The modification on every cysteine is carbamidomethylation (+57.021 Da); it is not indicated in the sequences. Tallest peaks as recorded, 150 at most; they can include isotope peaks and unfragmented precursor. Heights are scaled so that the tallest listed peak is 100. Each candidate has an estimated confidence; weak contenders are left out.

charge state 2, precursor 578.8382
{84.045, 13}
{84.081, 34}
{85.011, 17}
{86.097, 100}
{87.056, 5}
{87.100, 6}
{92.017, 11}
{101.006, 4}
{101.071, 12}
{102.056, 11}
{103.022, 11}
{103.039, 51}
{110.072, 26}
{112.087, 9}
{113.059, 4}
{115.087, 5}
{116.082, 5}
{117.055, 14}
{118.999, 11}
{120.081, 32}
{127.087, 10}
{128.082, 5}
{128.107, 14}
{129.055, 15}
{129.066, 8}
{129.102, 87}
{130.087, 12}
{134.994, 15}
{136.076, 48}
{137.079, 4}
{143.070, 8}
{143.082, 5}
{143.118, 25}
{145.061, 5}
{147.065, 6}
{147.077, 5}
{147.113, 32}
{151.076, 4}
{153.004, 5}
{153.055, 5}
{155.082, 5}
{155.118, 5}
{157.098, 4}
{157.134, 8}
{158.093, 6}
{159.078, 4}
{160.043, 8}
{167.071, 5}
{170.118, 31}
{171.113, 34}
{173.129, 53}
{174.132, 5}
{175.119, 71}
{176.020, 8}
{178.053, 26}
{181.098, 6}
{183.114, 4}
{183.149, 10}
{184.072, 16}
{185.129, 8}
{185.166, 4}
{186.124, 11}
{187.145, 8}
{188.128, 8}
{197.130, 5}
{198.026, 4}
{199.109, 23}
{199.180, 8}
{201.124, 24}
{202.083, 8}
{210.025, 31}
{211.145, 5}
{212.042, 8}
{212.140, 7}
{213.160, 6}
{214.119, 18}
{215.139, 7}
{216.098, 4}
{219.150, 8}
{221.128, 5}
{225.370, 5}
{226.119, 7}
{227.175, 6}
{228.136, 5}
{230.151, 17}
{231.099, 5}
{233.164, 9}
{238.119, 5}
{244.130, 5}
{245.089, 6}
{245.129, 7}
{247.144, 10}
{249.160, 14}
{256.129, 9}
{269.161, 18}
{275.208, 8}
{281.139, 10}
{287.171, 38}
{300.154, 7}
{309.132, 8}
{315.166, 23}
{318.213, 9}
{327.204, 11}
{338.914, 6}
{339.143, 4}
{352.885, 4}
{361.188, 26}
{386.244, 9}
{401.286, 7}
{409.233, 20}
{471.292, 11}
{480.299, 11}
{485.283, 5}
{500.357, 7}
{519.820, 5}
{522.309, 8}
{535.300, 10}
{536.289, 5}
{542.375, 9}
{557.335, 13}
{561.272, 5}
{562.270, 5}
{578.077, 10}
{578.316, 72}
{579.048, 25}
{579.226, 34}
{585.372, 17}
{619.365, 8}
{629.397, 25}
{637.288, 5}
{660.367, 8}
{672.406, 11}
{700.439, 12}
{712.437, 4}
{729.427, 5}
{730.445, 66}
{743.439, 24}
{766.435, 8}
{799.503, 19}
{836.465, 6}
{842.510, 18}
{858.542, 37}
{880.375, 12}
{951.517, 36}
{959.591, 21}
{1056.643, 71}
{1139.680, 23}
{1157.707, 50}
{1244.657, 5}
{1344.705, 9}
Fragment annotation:
y1: 147.113
y2: 318.213
y5: 585.372
y6: 672.406
y7: 743.439
y8: 842.510
b2: 145.061
b3: 202.083
b4: 315.166
y1-H2O: 129.102
y1-NH3: 130.087
y4-NH3: 471.292
b3-H2O: 184.072
a4: 287.171
imm(K-NH3): 84.081
imm(L/I): 86.097
imm(L/I) isotope: 87.100
Suggested sequence: GSGIVASPAVK[+43.0058]K (confidence 0.40) or other (confidence 0.60)
Precursor neutral mass: 1155.662 Da

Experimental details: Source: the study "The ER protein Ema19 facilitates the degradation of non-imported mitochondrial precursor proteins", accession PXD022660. Organisms in this study: Chlamydomonas reinhardtii and Saccharomyces cerevisiae. Sample details: material: cell lysate; medium: full medium with 2% glucose; extract: GFP-Trap co-immunoprecipitation, on-bead tryptic digest. Proteins were subjected to digestion with trypsin. Spectra were acquired on Q Exactive HF. The peak lists were processed by MaxQuant, which moves fragments of known charge to their 1+ m/z.